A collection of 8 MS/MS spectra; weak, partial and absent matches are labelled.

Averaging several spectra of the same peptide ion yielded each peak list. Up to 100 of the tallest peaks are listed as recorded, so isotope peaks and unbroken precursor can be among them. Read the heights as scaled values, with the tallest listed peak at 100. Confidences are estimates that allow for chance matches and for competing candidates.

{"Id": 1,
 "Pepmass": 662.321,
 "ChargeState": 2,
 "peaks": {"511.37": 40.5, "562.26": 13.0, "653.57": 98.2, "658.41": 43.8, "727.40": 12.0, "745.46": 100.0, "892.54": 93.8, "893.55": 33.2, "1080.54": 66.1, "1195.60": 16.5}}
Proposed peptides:
* QN(deam)GMFSFSGL(+6)TK (99%)
Elemental formula: C52[13C]6H88N14O19S
Theoretical neutral mass: 1322.6272 Da
Bond coverage: 6 of 11
Protein's organism: Escherichia coli
Peak identities: 511.37 [y5]; 658.41 [y6]; 745.46 [y7]; 892.54 [y8]; 1080.54 [y10]; 1195.60 [y11]; 727.40 [y7-H2O]; 562.26 [b5-NH3]; 653.57 [precursor-H2O(2+)]; 893.55 [y8 M+1]

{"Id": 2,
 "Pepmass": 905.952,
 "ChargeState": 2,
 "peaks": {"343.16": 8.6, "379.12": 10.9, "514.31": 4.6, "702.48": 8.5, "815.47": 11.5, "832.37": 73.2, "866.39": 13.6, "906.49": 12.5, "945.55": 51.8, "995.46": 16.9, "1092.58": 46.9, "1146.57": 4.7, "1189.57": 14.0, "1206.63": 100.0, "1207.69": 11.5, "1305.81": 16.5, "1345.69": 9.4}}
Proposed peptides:
* DYVAGVNFLLSNQQDK (90%)
Elemental formula: C80H123N21O27
Theoretical neutral mass: 1809.8897 Da
Bond coverage: 5 of 15
Protein's organism: Escherichia coli
Peak identities: 832.37 [y7]; 945.55 [y8]; 1092.58 [y9]; 1206.63 [y10]; 1305.81 [y11]; 866.39 [b8]; 815.47 [y7-NH3]; 1189.57 [y10-NH3]; 1345.69 [y12-NH3]; 1207.69 [y10 M+1]

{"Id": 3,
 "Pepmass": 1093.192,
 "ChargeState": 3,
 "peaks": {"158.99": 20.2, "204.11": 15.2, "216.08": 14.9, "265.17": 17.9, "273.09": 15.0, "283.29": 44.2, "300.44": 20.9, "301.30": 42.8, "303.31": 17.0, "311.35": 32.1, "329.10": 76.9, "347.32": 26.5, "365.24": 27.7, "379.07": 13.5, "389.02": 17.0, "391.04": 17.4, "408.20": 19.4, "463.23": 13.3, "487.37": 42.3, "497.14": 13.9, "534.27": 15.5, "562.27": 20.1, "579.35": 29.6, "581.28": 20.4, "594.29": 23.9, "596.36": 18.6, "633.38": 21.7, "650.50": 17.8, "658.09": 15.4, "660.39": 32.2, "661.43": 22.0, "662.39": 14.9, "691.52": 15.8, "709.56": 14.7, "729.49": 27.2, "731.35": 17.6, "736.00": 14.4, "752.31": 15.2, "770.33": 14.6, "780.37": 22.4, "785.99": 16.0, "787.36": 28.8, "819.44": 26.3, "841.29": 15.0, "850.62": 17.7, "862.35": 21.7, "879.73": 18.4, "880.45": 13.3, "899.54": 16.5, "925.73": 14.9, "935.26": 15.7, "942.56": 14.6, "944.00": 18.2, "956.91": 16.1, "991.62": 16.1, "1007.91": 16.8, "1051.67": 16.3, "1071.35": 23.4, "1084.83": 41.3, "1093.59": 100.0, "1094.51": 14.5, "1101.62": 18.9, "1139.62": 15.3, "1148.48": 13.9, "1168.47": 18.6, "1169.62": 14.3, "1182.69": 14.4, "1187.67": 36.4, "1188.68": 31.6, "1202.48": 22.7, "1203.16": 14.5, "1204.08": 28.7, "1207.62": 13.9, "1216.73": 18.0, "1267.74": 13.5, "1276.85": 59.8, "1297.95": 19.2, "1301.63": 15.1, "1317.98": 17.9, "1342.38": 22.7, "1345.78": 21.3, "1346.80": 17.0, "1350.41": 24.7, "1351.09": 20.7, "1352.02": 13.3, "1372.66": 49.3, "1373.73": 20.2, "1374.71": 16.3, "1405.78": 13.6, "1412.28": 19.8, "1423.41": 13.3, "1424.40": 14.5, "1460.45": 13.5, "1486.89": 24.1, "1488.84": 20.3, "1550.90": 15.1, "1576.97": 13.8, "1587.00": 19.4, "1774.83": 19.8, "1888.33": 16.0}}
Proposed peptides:
* LSTNYFFADFWLGETIANGPFVHYPNEK (90%)
Elemental formula: C157H213N35O43
Theoretical neutral mass: 3276.5557 Da
Bond coverage: 11 of 27
Protein's organism: Escherichia coli
Peak identities: 487.37 [y4]; 650.50 [y5]; 787.36 [y6]; 1187.67 [y10]; 594.29 [y10(2+)]; 1301.63 [y11]; 1372.66 [y12]; 1587.00 [y14]; 691.52 [y18(3+)]; 1203.16 [y21(2+)]; 1276.85 [y22(2+)]; 1350.41 [y23(2+)]; 579.35 [b5]; 633.38 [y5-NH3]; 770.33 [y6-NH3]; 562.27 [b5-NH3]; 1774.83 [b15-H2O]; 1488.84 [y25(2+) or b12-NH3]; 158.99 [Imm-W]; 1188.68 [y10 M+1]; 1373.73 [y12 M+1]

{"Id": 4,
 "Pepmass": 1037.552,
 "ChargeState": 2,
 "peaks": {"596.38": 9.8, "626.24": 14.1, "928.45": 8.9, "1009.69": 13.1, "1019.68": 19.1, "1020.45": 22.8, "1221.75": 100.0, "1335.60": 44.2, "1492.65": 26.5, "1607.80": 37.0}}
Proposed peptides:
* QLLIDGVNPDTLPVYFNR (60%)
Peak identities: 1009.69 [y8]; 1221.75 [y10]; 1335.60 [y11]

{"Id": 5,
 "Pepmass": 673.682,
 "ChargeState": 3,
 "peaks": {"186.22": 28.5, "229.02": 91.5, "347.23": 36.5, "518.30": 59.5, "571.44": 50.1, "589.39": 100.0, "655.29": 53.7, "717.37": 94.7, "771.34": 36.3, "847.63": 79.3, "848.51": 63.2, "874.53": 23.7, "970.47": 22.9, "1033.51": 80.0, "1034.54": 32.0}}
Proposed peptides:
* GFGLGATPTAIANMQAITER (90%)
Elemental formula: C87H143N25O28S
Theoretical neutral mass: 2018.0255 Da
Bond coverage: 4 of 19
Protein's organism: Escherichia coli
Peak identities: 518.30 [y4]; 589.39 [y5]; 717.37 [y6]; 1033.51 [y9]; 347.23 [a4]; 1034.54 [y9 M+1]

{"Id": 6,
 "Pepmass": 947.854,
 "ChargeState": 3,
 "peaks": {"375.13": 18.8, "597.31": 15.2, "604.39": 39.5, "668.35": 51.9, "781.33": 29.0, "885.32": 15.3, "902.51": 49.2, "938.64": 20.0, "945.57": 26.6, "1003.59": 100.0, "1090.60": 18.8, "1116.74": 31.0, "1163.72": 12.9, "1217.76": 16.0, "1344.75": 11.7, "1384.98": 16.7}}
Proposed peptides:
* IGDVVLAIGNPYNLGQTITQGIISATGR (90%)
Elemental formula: C125H209N35O40
Theoretical neutral mass: 2840.5396 Da
Bond coverage: 9 of 27
Protein's organism: Escherichia coli
Peak identities: 604.39 [y6]; 902.51 [y9]; 1003.59 [y10]; 1116.74 [y11]; 1217.76 [y12]; 945.57 [y18(2+)]; 597.31 [b6]; 668.35 [b7]; 781.33 [b8]

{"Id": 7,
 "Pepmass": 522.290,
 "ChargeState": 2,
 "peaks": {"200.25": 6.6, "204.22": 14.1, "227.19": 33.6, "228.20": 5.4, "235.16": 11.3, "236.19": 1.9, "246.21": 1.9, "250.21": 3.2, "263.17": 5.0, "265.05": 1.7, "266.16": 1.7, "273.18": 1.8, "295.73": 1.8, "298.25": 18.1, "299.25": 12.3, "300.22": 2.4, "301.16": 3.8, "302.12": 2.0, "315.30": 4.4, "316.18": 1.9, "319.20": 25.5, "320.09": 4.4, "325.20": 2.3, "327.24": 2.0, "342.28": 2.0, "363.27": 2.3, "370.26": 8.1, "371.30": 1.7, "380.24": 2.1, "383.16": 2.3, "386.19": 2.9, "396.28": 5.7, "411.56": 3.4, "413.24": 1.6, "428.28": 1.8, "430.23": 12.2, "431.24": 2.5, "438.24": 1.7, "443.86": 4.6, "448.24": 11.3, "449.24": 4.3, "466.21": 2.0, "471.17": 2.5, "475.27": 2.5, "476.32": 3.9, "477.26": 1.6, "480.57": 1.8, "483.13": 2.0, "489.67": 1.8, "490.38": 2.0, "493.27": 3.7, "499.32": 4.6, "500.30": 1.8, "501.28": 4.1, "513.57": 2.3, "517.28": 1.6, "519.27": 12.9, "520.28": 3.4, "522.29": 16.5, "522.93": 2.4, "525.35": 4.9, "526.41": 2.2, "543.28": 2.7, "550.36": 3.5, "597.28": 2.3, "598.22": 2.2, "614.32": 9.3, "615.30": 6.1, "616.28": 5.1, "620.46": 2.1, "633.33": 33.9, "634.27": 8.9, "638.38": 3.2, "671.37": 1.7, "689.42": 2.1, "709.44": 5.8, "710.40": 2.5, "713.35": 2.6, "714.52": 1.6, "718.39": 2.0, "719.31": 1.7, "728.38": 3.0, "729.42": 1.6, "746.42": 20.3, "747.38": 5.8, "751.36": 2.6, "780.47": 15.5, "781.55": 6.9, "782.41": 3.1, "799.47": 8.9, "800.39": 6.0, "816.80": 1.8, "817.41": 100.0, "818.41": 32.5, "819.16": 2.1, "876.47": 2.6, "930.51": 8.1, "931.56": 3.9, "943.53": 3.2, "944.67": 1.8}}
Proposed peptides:
* LIAINAEN(deam)GK (99%)
Elemental formula: C45H78N12O16
Theoretical neutral mass: 1042.5659 Da
Bond coverage: 8 of 9
Protein's organism: Escherichia coli
Peak identities: 204.22 [y2]; 319.20 [y3]; 448.24 [y4]; 519.27 [y5]; 633.33 [y6]; 746.42 [y7]; 817.41 [y8]; 930.51 [y9]; 227.19 [b2]; 298.25 [b3]; 525.35 [b5]; 301.16 [y3-H2O]; 430.23 [y4-H2O]; 501.28 [y5-H2O]; 728.38 [y7-H2O]; 799.47 [y8-H2O]; 449.24 [y4 M+1]; 520.28 [y5 M+1]; 526.41 [b5 M+1]; 634.27 [y6 M+1]; 747.38 [y7 M+1]; 818.41 [y8 M+1]; 931.56 [y9 M+1]

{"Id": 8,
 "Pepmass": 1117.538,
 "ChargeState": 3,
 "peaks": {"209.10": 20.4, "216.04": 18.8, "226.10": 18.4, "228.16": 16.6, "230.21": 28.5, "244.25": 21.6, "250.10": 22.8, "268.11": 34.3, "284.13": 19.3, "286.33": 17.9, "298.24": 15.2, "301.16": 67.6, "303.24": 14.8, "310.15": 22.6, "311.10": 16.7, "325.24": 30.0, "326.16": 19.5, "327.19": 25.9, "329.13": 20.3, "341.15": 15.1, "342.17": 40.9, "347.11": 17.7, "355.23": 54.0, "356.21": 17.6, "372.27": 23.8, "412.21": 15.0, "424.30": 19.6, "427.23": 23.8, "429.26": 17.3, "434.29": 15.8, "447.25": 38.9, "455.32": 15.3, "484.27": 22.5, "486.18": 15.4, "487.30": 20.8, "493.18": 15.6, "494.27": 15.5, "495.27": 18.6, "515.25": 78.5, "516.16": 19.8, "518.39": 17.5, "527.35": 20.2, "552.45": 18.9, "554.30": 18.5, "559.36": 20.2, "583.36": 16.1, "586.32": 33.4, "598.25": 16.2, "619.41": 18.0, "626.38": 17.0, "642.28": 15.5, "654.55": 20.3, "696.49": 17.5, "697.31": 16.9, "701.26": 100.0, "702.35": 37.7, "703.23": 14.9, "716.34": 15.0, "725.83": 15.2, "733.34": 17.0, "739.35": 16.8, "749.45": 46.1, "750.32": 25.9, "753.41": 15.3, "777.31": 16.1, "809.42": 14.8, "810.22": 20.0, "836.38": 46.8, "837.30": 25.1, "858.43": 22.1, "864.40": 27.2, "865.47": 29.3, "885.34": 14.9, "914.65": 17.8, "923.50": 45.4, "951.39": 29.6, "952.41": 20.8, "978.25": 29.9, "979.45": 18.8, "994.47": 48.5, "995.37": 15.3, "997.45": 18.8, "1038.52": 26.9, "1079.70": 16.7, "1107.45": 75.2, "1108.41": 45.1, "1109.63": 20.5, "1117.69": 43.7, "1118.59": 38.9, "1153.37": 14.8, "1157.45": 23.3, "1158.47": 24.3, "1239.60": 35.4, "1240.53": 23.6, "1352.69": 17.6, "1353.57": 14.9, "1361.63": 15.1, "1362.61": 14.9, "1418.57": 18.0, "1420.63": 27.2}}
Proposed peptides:
* NDAAPEDIAAIVIEPVQGEGGFYASSPAFMQR (90%)
Elemental formula: C148H224N38O49S
Theoretical neutral mass: 3349.5925 Da
Bond coverage: 14 of 31
Protein's organism: Escherichia coli
Peak identities: 303.24 [y2]; 434.29 [y3]; 749.45 [y6]; 836.38 [y7]; 923.50 [y8]; 994.47 [y9]; 1157.45 [y10]; 1361.63 [y12]; 1418.57 [y13]; 230.21 [b2]; 301.16 [b3]; 372.27 [b4]; 598.25 [b6]; 810.22 [b16(2+)]; 284.13 [b3-NH3]; 809.42 [b8-NH3]; 750.32 [y6 M+1]; 837.30 [y7 M+1]; 995.37 [y9 M+1]; 1362.61 [y12 M+1]

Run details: The specimen is from Escherichia coli. These are HCD spectra. MS2 resolution: low (0.5 m/z tolerance).